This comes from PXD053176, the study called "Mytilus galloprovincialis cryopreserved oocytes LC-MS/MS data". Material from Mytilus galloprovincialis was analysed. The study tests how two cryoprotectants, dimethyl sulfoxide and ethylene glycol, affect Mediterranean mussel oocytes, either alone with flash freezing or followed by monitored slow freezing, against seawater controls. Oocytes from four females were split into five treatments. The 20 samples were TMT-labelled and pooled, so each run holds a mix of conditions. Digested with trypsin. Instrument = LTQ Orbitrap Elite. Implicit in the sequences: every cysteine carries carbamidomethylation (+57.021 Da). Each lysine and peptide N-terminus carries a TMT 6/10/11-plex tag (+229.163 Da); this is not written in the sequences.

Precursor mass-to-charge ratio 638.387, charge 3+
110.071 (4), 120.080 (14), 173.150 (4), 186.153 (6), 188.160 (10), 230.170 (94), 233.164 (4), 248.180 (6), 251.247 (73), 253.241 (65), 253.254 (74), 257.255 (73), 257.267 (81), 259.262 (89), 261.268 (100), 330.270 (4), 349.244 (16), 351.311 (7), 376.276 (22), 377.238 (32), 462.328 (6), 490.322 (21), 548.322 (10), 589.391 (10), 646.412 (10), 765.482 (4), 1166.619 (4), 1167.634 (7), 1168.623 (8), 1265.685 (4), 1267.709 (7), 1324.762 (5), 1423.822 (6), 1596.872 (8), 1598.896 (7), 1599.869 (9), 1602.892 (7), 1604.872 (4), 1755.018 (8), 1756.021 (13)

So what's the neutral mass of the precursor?
In daltons, 1912.139, from (m/z − 1.00728) × 3.

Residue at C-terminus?
K, that is, lysine.

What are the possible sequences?
FLVGFTNKGDK [99%]

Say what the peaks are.
ion	m/z
tag ion	230.170
b1+	377.238
y1+	376.276
b2+	490.322
a1+	349.244
imm F	120.080
y3+	548.322
b4+	646.412
b3+	589.391
a2+	462.328
y9+	1423.822
y8+	1324.762

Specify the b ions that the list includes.
b1, b2, b3 and b4.

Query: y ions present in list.
y1, y3, y8 and y9.

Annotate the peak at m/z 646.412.
m/z 646.412 corresponds to b4+, i.e. the first 4 residues (FLVG), charge 1+.